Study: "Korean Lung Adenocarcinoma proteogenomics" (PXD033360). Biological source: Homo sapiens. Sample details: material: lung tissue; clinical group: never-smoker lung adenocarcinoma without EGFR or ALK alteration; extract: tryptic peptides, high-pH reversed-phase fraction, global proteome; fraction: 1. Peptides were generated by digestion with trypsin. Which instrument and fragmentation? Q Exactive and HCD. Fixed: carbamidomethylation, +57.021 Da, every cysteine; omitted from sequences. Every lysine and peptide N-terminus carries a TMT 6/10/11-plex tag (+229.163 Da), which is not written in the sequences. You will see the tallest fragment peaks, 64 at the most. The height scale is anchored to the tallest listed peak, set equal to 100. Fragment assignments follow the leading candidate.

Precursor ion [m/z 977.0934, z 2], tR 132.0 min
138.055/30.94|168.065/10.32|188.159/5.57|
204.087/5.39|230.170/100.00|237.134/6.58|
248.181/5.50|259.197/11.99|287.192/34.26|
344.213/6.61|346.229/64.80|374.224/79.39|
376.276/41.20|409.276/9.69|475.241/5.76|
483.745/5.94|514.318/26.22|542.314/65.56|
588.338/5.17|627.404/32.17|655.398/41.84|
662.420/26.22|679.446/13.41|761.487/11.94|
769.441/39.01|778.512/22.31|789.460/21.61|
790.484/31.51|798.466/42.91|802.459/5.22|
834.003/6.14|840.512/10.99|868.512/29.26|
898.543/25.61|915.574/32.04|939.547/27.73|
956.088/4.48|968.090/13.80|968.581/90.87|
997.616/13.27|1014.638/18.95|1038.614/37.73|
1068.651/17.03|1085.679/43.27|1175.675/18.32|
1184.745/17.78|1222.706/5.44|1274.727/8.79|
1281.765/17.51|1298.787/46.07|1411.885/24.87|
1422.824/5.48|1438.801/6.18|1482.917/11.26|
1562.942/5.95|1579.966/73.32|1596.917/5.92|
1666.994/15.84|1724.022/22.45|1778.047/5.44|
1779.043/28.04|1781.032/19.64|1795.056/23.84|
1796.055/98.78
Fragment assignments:
376.276  y1
679.446  y3
778.512  y4
915.574  y5
1014.638  y6
1085.679  y7
1184.745  y8
1298.787  y9
1411.885  y10
1482.917  y11
1579.966  y12
790.484  y12^2
1666.994  y13
834.003  y13^2
287.192  b1
374.224  b2
542.314  b4
655.398  b5
769.441  b6
868.512  b7
939.547  b8
1038.614  b9
1175.675  b10
588.338  b10^2
789.460  b13^2
662.420  y3-NH3
761.487  y4-NH3
898.543  y5-NH3
997.616  y6-NH3
1068.651  y7-NH3
1281.765  y9-NH3
1562.942  y12-NH3
259.197  a1
346.229  a2
514.318  a4
627.404  a5
840.512  a7
968.090  precursor-H2O^2
968.581  precursor-NH3^2
237.134  int. VH
230.170  tag ion
Leading candidate: GSPAINVAVHVFRK - 0.99
Mods: only the fixed ones
Error: -0.2 ppm
Bonds covered: 12 of 13
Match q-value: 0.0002
Protein's organism: Homo sapiens
Observed mass: 1952.172 Da
Order not fixed by the main ion series: F12-R13